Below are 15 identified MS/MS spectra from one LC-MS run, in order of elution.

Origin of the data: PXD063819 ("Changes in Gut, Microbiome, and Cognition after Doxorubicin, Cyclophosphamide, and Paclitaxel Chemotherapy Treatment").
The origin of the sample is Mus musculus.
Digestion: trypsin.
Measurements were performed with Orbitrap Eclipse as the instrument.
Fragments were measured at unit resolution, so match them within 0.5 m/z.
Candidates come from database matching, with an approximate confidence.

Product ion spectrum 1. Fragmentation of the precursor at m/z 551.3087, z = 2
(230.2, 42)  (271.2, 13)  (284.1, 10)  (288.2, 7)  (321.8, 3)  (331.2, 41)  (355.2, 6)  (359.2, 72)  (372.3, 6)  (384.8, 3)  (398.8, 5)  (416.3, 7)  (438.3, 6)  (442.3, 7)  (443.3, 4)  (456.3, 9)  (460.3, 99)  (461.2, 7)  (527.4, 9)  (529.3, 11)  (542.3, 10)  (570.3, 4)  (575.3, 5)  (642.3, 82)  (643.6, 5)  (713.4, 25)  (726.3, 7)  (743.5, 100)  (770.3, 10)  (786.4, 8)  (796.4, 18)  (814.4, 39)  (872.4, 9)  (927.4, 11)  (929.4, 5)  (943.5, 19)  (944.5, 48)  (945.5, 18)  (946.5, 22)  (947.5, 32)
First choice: (+229.16)-EPADATIR
How sure: 0.99
Intensity explained: 68%
Fragment ions: 288.2 is y2 | 460.3 is y4 | 575.3 is y5 | 743.5 is y7 | 359.2 is b1 | 456.3 is b2 | 527.4 is b3 | 642.3 is b4 | 713.4 is b5 | 814.4 is b6 | 927.4 is b7 | 271.2 is y2-NH3 | 442.3 is y4-H2O | 726.3 is y7-NH3 | 438.3 is b2-H2O | 796.4 is b6-H2O | 331.2 is a1 | 786.4 is a6 | 542.3 is p-H2O++ | 461.2 is y4 M+1

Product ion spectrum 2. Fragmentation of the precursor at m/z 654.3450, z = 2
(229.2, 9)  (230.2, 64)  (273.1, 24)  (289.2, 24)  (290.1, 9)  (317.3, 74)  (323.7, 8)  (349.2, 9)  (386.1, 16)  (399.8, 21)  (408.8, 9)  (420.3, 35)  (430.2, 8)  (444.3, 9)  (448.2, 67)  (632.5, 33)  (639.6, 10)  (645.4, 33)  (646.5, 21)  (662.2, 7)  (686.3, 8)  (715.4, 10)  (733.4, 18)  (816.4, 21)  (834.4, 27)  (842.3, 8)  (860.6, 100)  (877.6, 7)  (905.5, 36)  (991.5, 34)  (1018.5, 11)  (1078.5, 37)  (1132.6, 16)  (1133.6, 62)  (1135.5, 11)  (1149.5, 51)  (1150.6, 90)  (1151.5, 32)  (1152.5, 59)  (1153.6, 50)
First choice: (+229.16)-SMPTSTALDR
How sure: 0.99
Intensity explained: 52%
Protein's organism: Mus musculus
Fragment ions: 290.1 is y2 | 662.2 is y6 | 860.6 is y8 | 991.5 is y9 | 317.3 is b1 | 448.2 is b2 | 733.4 is b5 | 834.4 is b6 | 905.5 is b7 | 1018.5 is b8 | 1133.6 is b9 | 273.1 is y2-NH3 | 842.3 is y8-H2O | 430.2 is b2-H2O | 715.4 is b5-H2O | 816.4 is b6-H2O | 289.2 is a1 | 420.3 is a2 | 877.6 is a7 | 645.4 is p-H2O++

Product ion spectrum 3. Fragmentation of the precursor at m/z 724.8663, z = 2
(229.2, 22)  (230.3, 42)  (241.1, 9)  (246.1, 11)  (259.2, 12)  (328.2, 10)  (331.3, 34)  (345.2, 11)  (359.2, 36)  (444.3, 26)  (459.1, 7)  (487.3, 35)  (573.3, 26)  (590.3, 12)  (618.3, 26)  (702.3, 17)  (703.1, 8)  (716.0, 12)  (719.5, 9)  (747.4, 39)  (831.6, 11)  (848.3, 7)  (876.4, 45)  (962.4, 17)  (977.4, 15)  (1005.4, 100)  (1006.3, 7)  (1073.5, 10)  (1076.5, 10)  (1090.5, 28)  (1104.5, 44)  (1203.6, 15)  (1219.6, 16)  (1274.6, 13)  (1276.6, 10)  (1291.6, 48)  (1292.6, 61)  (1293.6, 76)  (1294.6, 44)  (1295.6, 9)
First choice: (+229.16)-EQMEEEVVAR
How sure: 0.99
Intensity explained: 65%
Protein's organism: Mus musculus
Fragment ions: 246.1 is y2 | 345.2 is y3 | 444.3 is y4 | 573.3 is y5 | 702.3 is y6 | 831.6 is y7 | 962.4 is y8 | 1090.5 is y9 | 359.2 is b1 | 487.3 is b2 | 618.3 is b3 | 747.4 is b4 | 876.4 is b5 | 1005.4 is b6 | 1104.5 is b7 | 1203.6 is b8 | 1274.6 is b9 | 328.2 is y3-NH3 | 1073.5 is y9-NH3 | 331.3 is a1 | 459.1 is a2 | 590.3 is a3 | 719.5 is a4 | 848.3 is a5 | 977.4 is a6 | 1076.5 is a7 | 716.0 is p-H2O++ | 703.1 is y6 M+1 | 1006.3 is b6 M+1

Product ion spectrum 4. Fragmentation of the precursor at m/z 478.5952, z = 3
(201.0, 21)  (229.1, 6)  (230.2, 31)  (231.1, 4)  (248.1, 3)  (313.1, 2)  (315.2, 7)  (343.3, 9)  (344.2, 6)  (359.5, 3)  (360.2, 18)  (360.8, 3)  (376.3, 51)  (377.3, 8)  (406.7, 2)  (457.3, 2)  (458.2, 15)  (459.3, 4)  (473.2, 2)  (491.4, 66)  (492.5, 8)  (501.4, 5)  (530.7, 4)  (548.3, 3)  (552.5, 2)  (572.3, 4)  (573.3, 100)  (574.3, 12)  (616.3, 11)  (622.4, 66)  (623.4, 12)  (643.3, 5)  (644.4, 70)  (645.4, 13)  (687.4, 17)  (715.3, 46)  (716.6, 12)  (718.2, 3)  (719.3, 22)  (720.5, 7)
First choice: (+229.16)-IDDAAPMDK(+229.16)
How sure: 0.99
Intensity explained: 78%
Protein's organism: Mus musculus
Fragment ions: 376.3 is y1 | 491.4 is y2 | 622.4 is y3 | 719.3 is y4 | 360.2 is y4++ | 343.3 is b1 | 458.2 is b2 | 573.3 is b3 | 644.4 is b4 | 715.3 is b5 | 406.7 is b6++ | 315.2 is a1 | 377.3 is y1 M+1 | 459.3 is b2 M+1 | 492.5 is y2 M+1 | 574.3 is b3 M+1 | 623.4 is y3 M+1 | 645.4 is b4 M+1 | 720.5 is y4 M+1

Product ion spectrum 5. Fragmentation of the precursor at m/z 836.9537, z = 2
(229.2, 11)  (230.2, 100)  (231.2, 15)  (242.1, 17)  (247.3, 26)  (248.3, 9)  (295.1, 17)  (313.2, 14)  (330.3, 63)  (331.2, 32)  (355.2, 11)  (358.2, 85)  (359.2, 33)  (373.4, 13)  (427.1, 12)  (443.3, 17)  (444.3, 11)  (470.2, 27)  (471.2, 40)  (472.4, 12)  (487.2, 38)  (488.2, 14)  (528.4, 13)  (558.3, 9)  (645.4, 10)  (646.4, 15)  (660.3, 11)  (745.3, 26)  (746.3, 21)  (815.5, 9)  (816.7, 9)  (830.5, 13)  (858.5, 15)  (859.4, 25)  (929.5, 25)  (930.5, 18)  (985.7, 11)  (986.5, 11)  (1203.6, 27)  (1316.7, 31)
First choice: (+229.16)-QLGC(+57.02)GLAVSAPGSAR
How sure: 0.99
Intensity explained: 50%
Protein's organism: Mus musculus
Fragment ions: 487.2 is y5 | 558.3 is y6 | 645.4 is y7 | 815.5 is y9 | 358.2 is b1 | 471.2 is b2 | 528.4 is b3 | 745.3 is b5 | 858.5 is b6 | 929.5 is b7 | 229.2 is y2-NH3 | 470.2 is y5-NH3 | 330.3 is a1 | 443.3 is a2 | 660.3 is a4 | 830.5 is a6 | 472.4 is b2 M+1 | 488.2 is y5 M+1 | 930.5 is b7 M+1

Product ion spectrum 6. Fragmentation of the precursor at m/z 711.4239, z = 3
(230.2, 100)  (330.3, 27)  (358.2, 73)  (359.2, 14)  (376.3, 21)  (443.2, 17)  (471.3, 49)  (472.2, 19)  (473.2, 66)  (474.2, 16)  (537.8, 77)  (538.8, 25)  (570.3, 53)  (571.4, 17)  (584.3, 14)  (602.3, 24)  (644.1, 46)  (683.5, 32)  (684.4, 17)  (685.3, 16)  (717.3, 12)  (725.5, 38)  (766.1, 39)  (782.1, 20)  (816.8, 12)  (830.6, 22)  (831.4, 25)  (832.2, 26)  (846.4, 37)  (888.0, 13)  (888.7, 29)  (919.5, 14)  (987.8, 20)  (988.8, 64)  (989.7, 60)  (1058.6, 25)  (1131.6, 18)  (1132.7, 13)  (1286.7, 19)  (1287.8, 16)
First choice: (+229.16)-QIVLYPDK(+229.16)DEPK(+229.16)
How sure: 0.99
Intensity explained: 65%
Protein's organism: Mus musculus
Fragment ions: 376.3 is y1 | 473.2 is y2 | 602.3 is y3 | 717.3 is y4 | 537.8 is y5++ | 1286.7 is y7 | 644.1 is y7++ | 725.5 is y8++ | 782.1 is y9++ | 831.4 is y10++ | 888.0 is y11++ | 358.2 is b1 | 471.3 is b2 | 570.3 is b3 | 683.5 is b4 | 846.4 is b5 | 1058.6 is b7 | 766.1 is b9++ | 830.6 is b10++ | 584.3 is y3-H2O | 443.2 is a2 | 472.2 is b2 M+1 | 474.2 is y2 M+1 | 571.4 is b3 M+1 | 684.4 is b4 M+1 | 1287.8 is y7 M+1

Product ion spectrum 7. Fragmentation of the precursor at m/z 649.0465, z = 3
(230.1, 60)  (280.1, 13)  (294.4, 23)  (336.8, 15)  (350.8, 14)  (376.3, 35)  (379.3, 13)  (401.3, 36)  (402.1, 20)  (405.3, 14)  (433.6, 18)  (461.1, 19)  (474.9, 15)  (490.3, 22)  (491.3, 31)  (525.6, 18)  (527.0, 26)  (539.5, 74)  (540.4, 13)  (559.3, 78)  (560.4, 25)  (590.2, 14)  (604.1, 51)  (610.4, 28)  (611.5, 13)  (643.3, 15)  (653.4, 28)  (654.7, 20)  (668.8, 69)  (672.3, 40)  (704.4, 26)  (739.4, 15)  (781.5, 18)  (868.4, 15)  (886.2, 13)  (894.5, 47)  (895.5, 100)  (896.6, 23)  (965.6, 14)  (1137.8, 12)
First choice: (+229.16)-K(+229.16)LTFEEEAYK(+229.16)
How sure: 0.99
Intensity explained: 50%
Protein's organism: Mus musculus
Fragment ions: 376.3 is y1 | 610.4 is y3 | 739.4 is y4 | 868.4 is y5 | 294.4 is b1++ | 350.8 is b2++ | 401.3 is b3++ | 474.9 is b4++ | 604.1 is b6++ | 668.8 is b7++ | 704.4 is b8++ | 490.3 is y6-H2O++ | 559.3 is a1 | 672.3 is a2 | 539.5 is b5++ or y2 | 643.3 is p-H2O+++ | 611.5 is y3 M+1

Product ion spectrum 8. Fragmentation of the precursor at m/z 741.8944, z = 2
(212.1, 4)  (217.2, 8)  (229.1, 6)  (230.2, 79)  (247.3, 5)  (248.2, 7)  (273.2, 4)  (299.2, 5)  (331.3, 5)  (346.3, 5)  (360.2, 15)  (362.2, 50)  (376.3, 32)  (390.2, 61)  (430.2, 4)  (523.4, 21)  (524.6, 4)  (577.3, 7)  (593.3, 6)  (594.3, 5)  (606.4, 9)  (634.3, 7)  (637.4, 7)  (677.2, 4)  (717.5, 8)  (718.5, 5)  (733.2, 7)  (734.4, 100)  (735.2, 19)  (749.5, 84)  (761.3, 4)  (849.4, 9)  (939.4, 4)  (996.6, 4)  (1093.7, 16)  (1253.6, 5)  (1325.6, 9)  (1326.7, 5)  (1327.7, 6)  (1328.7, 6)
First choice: (+229.16)-C(+57.02)PFDPNFK(+229.16)
How sure: 0.99
Intensity explained: 64%
Protein's organism: Mus musculus
Fragment ions: 376.3 is y1 | 523.4 is y2 | 637.4 is y3 | 734.4 is y4 | 849.4 is y5 | 996.6 is y6 | 1093.7 is y7 | 390.2 is b1 | 634.3 is b3 | 749.5 is b4 | 717.5 is y4-NH3 | 362.2 is a1 | 606.4 is a3 | 733.2 is p-H2O++ | 524.6 is y2 M+1

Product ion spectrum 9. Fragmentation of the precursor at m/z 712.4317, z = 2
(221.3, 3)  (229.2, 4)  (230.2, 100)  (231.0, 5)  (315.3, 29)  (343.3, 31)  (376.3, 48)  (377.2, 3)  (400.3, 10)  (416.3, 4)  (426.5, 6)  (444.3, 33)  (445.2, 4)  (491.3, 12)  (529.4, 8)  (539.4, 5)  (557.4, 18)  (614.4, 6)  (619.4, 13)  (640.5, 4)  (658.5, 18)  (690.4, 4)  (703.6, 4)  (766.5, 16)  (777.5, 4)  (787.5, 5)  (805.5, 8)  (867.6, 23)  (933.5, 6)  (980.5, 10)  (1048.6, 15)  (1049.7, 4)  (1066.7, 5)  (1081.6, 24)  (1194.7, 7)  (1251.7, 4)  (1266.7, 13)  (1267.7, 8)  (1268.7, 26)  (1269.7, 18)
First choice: (+229.16)-ITITFQDK(+229.16)
How sure: 0.99
Intensity explained: 61%
Protein's organism: Mus musculus
Fragment ions: 376.3 is y1 | 491.3 is y2 | 619.4 is y3 | 766.5 is y4 | 867.6 is y5 | 980.5 is y6 | 1081.6 is y7 | 343.3 is b1 | 444.3 is b2 | 557.4 is b3 | 658.5 is b4 | 805.5 is b5 | 933.5 is b6 | 1048.6 is b7 | 539.4 is b3-H2O | 640.5 is b4-H2O | 787.5 is b5-H2O | 315.3 is a1 | 416.3 is a2 | 529.4 is a3 | 777.5 is a5 | 703.6 is p-H2O++ | 377.2 is y1 M+1 | 445.2 is b2 M+1 | 1049.7 is b7 M+1

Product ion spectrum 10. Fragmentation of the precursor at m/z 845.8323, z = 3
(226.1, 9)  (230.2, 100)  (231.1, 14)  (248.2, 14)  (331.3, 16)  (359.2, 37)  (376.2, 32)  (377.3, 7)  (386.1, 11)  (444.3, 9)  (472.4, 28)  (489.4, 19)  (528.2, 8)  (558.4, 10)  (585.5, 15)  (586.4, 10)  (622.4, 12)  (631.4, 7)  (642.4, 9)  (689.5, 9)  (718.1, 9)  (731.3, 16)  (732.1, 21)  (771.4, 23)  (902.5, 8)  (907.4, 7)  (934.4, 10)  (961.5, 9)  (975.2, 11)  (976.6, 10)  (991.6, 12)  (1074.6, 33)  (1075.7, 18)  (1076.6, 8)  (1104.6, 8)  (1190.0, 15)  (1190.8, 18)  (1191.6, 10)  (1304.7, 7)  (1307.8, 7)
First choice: (+229.16)-ELLGEYGLK(+229.16)PQC(+57.02)TVIK(+229.16)
How sure: 0.99
Intensity explained: 47%
Protein's organism: Mus musculus
Fragment ions: 376.2 is y1 | 489.4 is y2 | 689.5 is y4 | 1074.6 is y7 | 359.2 is b1 | 585.5 is b3 | 642.4 is b4 | 771.4 is b5 | 934.4 is b6 | 991.6 is b7 | 1104.6 is b8 | 731.3 is b9++ | 331.3 is a1 | 444.3 is a2 | 472.4 is b2 or y2-NH3 | 377.3 is y1 M+1 | 1075.7 is y7 M+1

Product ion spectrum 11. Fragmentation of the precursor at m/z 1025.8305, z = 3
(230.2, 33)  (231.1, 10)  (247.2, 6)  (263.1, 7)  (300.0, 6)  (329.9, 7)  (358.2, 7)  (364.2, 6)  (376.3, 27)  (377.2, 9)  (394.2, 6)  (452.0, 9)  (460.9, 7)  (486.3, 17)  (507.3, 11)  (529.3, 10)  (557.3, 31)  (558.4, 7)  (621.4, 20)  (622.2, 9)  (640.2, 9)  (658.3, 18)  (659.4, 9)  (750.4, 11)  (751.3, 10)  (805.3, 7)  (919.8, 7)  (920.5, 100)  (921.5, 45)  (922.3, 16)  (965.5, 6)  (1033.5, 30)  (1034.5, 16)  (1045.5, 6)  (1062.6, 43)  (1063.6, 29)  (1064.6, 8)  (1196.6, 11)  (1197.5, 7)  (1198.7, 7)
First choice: (+229.16)-GAQATFDIYTESWAQDPSQENMK(+229.16)
How sure: 0.99
Intensity explained: 77%
Protein's organism: Mus musculus
Fragment ions: 376.3 is y1 | 507.3 is y2 | 621.4 is y3 | 750.4 is y4 | 965.5 is y6 | 1062.6 is y7 | 358.2 is b2 | 486.3 is b3 | 557.3 is b4 | 658.3 is b5 | 805.3 is b6 | 920.5 is b7 | 460.9 is b7++ | 1033.5 is b8 | 1196.6 is b9 | 1045.5 is y7-NH3 | 529.3 is a4 | 377.2 is y1 M+1 | 558.4 is b4 M+1 | 622.2 is y3 M+1 | 659.4 is b5 M+1 | 921.5 is b7 M+1 | 1034.5 is b8 M+1 | 1063.6 is y7 M+1 | 1197.5 is b9 M+1

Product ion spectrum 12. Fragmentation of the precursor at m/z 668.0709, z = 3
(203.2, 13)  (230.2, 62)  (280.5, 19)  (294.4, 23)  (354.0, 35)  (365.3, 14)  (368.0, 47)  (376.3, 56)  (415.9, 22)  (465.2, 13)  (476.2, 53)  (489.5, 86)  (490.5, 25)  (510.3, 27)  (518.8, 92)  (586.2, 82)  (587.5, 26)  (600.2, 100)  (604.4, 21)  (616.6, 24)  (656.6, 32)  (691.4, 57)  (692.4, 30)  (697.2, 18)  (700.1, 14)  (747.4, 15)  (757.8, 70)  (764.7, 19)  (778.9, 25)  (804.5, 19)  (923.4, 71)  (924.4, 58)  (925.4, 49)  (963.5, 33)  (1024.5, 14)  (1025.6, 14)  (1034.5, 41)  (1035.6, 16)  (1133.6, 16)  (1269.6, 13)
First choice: (+229.16)-K(+229.16)FPFGYISDLK(+229.16)
How sure: 0.99
Intensity explained: 54%
Fragment ions: 376.3 is y1 | 489.5 is y2 | 604.4 is y3 | 691.4 is y4 | 804.5 is y5 | 1024.5 is y7 | 586.2 is y8++ | 587.5 is b1 | 294.4 is b1++ | 368.0 is b2++ | 518.8 is b5++ | 600.2 is b6++ | 656.6 is b7++ | 700.1 is b8++ | 757.8 is b9++ | 490.5 is y2 M+1 | 692.4 is y4 M+1

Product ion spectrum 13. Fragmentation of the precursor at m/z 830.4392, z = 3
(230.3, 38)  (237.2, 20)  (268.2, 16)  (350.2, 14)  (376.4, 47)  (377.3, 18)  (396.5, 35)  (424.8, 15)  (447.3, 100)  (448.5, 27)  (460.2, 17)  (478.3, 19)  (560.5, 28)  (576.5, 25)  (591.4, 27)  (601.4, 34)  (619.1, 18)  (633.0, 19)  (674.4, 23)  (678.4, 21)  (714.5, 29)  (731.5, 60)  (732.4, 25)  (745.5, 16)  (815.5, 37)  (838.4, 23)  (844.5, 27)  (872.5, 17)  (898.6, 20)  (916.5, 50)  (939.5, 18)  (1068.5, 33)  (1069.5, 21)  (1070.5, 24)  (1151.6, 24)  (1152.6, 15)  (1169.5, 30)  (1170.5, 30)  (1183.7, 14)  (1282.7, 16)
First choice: (+229.16)-FTLSC(+57.02)TETLM(+15.99)SELGNIAK(+229.16)
How sure: 0.99
Intensity explained: 59%
Protein's organism: Mus musculus
Fragment ions: 376.4 is y1 | 447.3 is y2 | 560.5 is y3 | 674.4 is y4 | 731.5 is y5 | 844.5 is y6 | 478.3 is b2 | 591.4 is b3 | 678.4 is b4 | 838.4 is b5 | 939.5 is b6 | 1068.5 is b7 | 1169.5 is b8 | 1282.7 is b9 | 714.5 is y5-NH3 | 460.2 is b2-H2O | 1151.6 is b8-H2O | 633.0 is b9-H2O++ | 448.5 is y2 M+1 | 732.4 is y5 M+1 | 1069.5 is b7 M+1 | 1152.6 is b8-H2O M+1

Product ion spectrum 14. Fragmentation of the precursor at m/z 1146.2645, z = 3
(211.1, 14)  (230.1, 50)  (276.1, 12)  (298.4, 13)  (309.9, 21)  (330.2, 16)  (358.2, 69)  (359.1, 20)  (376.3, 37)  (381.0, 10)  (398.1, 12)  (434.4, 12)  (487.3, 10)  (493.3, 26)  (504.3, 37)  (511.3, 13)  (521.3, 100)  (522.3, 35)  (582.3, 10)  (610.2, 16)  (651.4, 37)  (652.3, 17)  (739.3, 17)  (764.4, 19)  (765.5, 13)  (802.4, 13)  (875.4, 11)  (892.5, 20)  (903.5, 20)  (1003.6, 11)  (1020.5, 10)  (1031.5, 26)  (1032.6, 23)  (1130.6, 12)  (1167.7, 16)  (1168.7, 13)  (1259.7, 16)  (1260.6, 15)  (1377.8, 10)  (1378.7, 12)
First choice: (+229.16)-QYPPSTQVEVQNDGAESPIFQQLFQK(+229.16)
How sure: 0.99
Intensity explained: 71%
Protein's organism: Mus musculus
Fragment ions: 376.3 is y1 | 504.3 is y2 | 651.4 is y3 | 764.4 is y4 | 892.5 is y5 | 1020.5 is y6 | 1167.7 is y7 | 1377.8 is y9 | 358.2 is b1 | 521.3 is b2 | 802.4 is b5 | 903.5 is b6 | 1031.5 is b7 | 1130.6 is b8 | 1259.7 is b9 | 487.3 is y2-NH3 | 330.2 is a1 | 493.3 is a2 | 875.4 is y5-NH3 or a6 | 1003.6 is y6-NH3 or a7 | 359.1 is b1 M+1 | 522.3 is b2 M+1 | 652.3 is y3 M+1 | 1168.7 is y7 M+1 | 1260.6 is b9 M+1

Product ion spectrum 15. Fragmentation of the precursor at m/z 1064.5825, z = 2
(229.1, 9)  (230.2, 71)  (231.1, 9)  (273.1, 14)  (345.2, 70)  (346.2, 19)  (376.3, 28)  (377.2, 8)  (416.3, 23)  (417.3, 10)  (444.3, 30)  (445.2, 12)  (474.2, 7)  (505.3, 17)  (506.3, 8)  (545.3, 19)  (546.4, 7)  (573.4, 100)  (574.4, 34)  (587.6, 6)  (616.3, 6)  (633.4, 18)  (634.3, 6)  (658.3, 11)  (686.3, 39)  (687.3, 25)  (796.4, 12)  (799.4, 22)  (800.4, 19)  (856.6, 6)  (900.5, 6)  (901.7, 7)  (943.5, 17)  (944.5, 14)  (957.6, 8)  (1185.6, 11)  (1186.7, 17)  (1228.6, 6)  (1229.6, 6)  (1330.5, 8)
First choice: (+229.16)-DVELLTGLDFYQEK(+229.16)
How sure: 0.99
Intensity explained: 67%
Protein's organism: Mus musculus
Fragment ions: 376.3 is y1 | 505.3 is y2 | 633.4 is y3 | 796.4 is y4 | 943.5 is y5 | 1228.6 is y8 | 345.2 is b1 | 444.3 is b2 | 573.4 is b3 | 686.3 is b4 | 799.4 is b5 | 900.5 is b6 | 957.6 is b7 | 1185.6 is b9 | 616.3 is y3-NH3 | 416.3 is a2 | 545.3 is a3 | 658.3 is a4 | 377.2 is y1 M+1 | 445.2 is b2 M+1 | 506.3 is y2 M+1 | 574.4 is b3 M+1 | 634.3 is y3 M+1